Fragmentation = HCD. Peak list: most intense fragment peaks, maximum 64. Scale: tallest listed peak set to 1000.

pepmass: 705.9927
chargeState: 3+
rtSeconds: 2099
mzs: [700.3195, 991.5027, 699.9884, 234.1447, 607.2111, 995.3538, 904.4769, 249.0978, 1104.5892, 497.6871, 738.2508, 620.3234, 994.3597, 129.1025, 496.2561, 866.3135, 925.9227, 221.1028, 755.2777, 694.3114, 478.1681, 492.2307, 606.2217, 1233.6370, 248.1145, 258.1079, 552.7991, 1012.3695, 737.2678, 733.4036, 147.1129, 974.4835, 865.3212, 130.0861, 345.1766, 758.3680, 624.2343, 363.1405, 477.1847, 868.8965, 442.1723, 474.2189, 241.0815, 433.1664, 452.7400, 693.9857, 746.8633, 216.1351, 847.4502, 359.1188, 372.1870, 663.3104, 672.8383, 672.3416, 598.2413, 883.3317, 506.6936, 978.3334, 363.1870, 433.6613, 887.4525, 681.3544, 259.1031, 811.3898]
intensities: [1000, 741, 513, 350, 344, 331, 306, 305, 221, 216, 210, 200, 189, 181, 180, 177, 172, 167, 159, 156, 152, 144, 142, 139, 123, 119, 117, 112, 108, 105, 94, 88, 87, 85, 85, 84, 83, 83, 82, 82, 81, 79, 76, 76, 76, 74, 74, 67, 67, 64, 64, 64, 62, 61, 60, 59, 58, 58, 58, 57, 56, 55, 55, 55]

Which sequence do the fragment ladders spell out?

Since the precursor at m/z 705.9927 has charge 3+, its neutral mass is 2114.956 Da.

With water plus a proton (19.018) as the starting point, the y ladder from the C-terminus reads:
y1 147.1129: +128.0951 = K
y2 234.1447: +87.0318 = S
y3 363.1870: +129.0423 = E
y4 492.2307: +129.0437 = E
y5 620.3234: +128.0927 = K
y6 733.4036: +113.0802 = L/I
y7 847.4502: +114.0466 = N
y8 904.4769: +57.0267 = G
y9 991.5027: +87.0258 = S
y10 1104.5892: +113.0865 = L/I
y11 1233.6370: +129.0478 = E
Interval from the last y ion to the full peptide (MH+): 882.33 = a gap, not read here

b fragments, read from the N-terminus, starting with one proton (1.007):
b(n) 624.2343: +623.2270 = a gap, not read here
b(n) 755.2777: +131.0434 = M
b(n) 883.3317: +128.0540 = Q
b(n) 1012.3695: +129.0378 = E

So far the sequence reads <gap 623.2270>MQELSGNLKEESK, with masses in place of the unread parts. Leu and Ile weigh the same, so both are written L.

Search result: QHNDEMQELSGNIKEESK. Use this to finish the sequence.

QHNDE accounts for the 623.2270 gap (calc. 623.230).
Its calculated mass is 2114.954 Da, and the precursor gives 2114.956.

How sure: 99%
Annotated peaks:
129.10,y1-H2O
130.09,y1-NH3
147.11,y1
216.14,y2-H2O
234.14,y2
248.11,b2-H2O
249.10,b2-NH3
258.11,int QE
259.10,int SGN
345.18,y3-H2O
359.12,int NDE
363.14,b3-NH3
363.19,y3
372.19,int LSGN
433.17,b7-H2O 2+
433.66,b7-NH3 2+
442.17,b7 2+
452.74,y8 2+
474.22,y4-H2O
477.18,b4-H2O
478.17,b4-NH3
492.23,y4
496.26,y9 2+
497.69,b8-H2O 2+
506.69,b8 2+
552.80,y10 2+
598.24,b10-NH3 2+
606.22,b5-H2O
607.21,b5-NH3
620.32,y5
624.23,b5
672.34,y12-H2O 2+
672.84,y12-NH3 2+
681.35,y12 2+
699.99,p-H2O 3+
700.32,p-NH3 3+
733.40,y6
737.27,b6-H2O
738.25,b6-NH3
746.86,y13 2+
755.28,b6
811.39,y14 2+
847.45,y7
865.32,b7-H2O
866.31,b7-NH3
868.90,y15 2+
883.33,b7
887.45,y8-NH3
904.48,y8
925.92,y16 2+
974.48,y9-NH3
991.50,y9
994.36,b8-H2O
995.35,b8-NH3
1012.37,b8
1104.59,y10
1233.64,y11